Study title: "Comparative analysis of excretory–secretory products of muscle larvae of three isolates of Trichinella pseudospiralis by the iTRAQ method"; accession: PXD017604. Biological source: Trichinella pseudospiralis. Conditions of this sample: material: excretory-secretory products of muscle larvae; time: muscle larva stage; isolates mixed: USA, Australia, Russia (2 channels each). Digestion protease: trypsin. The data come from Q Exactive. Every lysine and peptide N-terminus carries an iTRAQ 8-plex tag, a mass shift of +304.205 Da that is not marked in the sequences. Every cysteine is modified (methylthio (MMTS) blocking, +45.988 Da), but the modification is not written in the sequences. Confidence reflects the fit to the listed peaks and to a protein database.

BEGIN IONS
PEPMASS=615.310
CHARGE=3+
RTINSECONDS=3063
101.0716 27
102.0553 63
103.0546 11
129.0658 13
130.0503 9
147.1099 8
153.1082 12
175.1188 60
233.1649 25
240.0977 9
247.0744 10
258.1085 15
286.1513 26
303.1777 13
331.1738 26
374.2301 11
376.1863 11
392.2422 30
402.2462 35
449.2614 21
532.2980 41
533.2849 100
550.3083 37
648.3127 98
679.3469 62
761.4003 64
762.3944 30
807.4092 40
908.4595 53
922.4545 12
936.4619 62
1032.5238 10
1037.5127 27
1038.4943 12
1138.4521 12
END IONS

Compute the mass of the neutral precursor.
In daltons, 1842.908, from (m/z − 1.00728) × 3.

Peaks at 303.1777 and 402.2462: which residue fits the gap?
Gap 99.0685: valine (V), residue mass 99.0684.

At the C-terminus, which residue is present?
It is arginine (R).

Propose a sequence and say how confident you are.
1) SGTEQEFIDMVQR (very high)

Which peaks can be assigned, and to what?
Q immonium 101.07, E immonium 102.06, y1 175.12, int. EQ-18 240.10, int. DM 247.07, int. EQ 258.11, y2-17 286.15, y2 303.18, int. FID 376.19, b1 392.24, y3 402.25, b2 449.26, b3-18 532.30, y4 533.28, b3 550.31, y5 648.31, b4 679.35, y6 761.40, b5 807.41, y7 908.46, p^2 922.45, b6 936.46, y8 1037.51

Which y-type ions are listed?
y1, y2, y3, y4, y5, y6, y7 and y8.